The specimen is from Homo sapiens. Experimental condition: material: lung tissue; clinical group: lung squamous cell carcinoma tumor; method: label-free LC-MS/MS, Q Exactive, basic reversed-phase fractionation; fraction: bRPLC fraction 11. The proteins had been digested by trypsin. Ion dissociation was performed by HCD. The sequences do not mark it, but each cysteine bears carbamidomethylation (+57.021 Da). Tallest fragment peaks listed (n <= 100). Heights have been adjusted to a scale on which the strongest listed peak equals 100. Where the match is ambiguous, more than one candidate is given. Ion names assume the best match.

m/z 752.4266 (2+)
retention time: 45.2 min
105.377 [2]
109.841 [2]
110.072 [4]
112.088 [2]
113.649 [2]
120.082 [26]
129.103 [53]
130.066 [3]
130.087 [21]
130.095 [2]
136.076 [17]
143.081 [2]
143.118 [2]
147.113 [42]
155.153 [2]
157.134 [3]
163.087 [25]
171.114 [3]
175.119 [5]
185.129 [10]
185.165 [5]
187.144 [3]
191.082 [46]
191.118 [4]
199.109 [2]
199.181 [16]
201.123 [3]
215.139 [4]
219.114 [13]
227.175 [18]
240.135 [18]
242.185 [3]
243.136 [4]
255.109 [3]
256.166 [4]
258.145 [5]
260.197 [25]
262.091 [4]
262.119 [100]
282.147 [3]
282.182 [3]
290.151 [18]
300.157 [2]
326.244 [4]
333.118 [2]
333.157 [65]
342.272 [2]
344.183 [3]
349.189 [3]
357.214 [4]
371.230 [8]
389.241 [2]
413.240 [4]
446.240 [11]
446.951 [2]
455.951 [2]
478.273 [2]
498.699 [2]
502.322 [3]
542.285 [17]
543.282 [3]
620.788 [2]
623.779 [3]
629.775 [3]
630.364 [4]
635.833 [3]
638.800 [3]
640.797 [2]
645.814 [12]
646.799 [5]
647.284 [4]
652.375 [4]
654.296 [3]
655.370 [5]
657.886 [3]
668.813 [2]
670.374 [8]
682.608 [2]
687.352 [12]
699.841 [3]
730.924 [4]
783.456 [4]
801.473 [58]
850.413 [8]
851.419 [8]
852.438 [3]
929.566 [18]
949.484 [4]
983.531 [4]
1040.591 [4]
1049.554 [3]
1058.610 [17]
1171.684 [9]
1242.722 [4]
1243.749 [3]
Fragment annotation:
147.113 → y1
260.197 → y2
389.241 → y3
502.322 → y4
801.473 → y7
929.566 → y8
1058.610 → y9
1171.684 → y10
1242.722 → y11
191.082 → b1
262.119 → b2
333.157 → b3
446.240 → b4
129.103 → y1-H2O
130.087 → y1-NH3
242.185 → y2-H2O
371.230 → y3-H2O
783.456 → y7-H2O
1040.591 → y9-H2O
670.374 → b12-H2O++
163.087 → a1
143.081 → int. AA
157.134 → int. AL-CO
171.114 → int. PT-CO
185.129 → int. AL
187.144 → int. TL-CO
199.109 → int. PT
215.139 → int. TL
240.135 → int. EK-H2O
243.136 → int. LE
256.166 → int. AAL
258.145 → int. EK
282.147 → int. PTT-H2O
300.157 → int. PTT
344.183 → int. TLE
413.240 → int. PTTL
542.285 → int. PTTLE
655.370 → int. PTTLEL
120.082 → imm(F)
Top candidate: (carb)-FAALEKPTTLELK
Certainty: confident
Runners-up: none close
PTMs: carbamylation on the N-terminus
Theoretical neutral mass: 1502.8344 Da
Precursor mass error: +2.8 ppm
Backbone bonds with an ion: 10 of 12
Source protein: Spectrin beta chain, erythrocytic (SPTB, P11277)
Organism: Homo sapiens